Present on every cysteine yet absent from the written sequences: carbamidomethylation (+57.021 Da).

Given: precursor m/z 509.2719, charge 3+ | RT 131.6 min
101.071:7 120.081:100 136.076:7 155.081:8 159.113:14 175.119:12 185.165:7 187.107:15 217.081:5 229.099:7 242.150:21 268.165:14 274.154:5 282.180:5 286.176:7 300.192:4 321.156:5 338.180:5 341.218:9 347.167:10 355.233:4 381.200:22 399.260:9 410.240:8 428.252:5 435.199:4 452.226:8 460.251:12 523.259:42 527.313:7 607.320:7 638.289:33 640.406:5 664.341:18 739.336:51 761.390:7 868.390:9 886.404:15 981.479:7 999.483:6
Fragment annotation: 175.119 -> y1 +R, 338.180 -> y2 +Y, 452.226 -> y3 +N, 523.259 -> y4 +A, 638.289 -> y5 +D, 739.336 -> y6 +T, 886.404 -> y7 +F, 999.483 -> y8 +L, 187.107 -> b2 +VS, 286.176 -> b3 +V, 399.260 -> b4 +I, 527.313 -> b5 +Q, 640.406 -> b6 +L, 321.156 -> y2-NH3, 435.199 -> y3-NH3, 868.390 -> y7-H2O, 981.479 -> y8-H2O, 268.165 -> b3-H2O, 159.113 -> a2, 217.081 -> internal-TD, 242.150 -> internal-IQ, 282.180 -> internal-SVI-H2O, 300.192 -> internal-SVI, 341.218 -> internal-VIQ, 355.233 -> internal-IQL, 428.252 -> internal-SVIQ, 101.071 -> Q immonium, 120.081 -> F immonium, 136.076 -> Y immonium
Candidates, best first:
1) VSVIQLFTDANYR	99%
PTMs: none
Calculated monoisotopic mass: 1524.7936 Da
Precursor error: +0.1 ppm
Matched intensity: 80%
Bond coverage: 11 of 12
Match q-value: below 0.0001
Protein's organism: Mus musculus
Measured neutral mass: 1524.794 Da
Stretches of unproven order: V1-S2

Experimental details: The sample originates from Mus musculus. Proteolytic enzyme: trypsin.